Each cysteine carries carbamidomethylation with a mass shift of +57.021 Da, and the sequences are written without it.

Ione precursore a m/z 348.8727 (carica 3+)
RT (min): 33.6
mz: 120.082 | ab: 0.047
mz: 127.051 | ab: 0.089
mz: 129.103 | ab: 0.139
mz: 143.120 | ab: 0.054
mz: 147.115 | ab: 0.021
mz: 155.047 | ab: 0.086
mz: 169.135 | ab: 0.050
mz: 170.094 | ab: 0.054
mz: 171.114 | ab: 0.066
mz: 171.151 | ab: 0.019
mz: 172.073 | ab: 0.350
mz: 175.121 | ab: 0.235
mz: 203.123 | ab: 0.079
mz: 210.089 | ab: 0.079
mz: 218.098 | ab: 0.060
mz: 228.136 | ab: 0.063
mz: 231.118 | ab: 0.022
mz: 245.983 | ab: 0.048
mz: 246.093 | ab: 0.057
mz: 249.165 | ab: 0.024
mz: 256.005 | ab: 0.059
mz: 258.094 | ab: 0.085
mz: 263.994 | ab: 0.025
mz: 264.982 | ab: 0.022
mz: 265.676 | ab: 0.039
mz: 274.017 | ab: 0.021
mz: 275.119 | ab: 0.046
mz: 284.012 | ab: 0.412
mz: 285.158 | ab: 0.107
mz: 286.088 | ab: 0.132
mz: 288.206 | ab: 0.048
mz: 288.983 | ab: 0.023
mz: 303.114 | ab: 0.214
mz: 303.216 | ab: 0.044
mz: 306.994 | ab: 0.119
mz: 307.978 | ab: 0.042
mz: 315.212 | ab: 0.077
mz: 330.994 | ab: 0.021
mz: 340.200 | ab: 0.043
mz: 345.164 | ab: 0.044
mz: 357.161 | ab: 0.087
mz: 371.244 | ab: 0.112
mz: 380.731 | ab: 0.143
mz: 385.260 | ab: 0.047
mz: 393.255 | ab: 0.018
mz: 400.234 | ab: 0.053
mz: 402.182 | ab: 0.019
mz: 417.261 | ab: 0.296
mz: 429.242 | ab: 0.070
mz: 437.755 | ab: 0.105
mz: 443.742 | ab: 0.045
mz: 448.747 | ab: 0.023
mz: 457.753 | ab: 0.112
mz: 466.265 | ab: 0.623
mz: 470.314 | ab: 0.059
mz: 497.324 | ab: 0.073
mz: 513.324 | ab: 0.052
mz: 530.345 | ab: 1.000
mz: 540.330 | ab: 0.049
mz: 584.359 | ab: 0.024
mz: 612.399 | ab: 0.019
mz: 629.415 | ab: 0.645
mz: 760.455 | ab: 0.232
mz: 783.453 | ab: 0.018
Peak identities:
a2 143.120
b2 171.114
internal GN 172.073
y1 175.121
internal MV-CO 203.123
internal NM-CO 218.098
internal LN 228.136
internal MV 231.118
internal NM 246.093
y4^2 265.676
b3 285.158
internal GNM 303.114
y2 303.216
y5^2 315.212
internal NMV 345.164
y6^2 380.731
y3-NH3 400.234
internal GNMV 402.182
y3 417.261
y7-NH3^2 429.242
y7^2 437.755
y8-NH3^2 457.753
y8^2 466.265
y4-NH3 513.324
y4 530.345
y5 629.415
y6 760.455
Candidate sequences:
1. LGNMVLNKR: high
Molecular formula: C44H81N15O12S; Calculated mass: 1043.5910 Da; Error: +5.1 ppm; Bonds covered: 8 of 8; Source protein: Serine/threonine-protein kinase 40 (STK40, Q8N2I9); Location: 200-208; Measured neutral mass: 1043.596 Da; Residues the ladder does not order: none

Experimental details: The material is from Homo sapiens. Enzymatic digestion was performed using trypsin. Note that fragmentation was by HCD.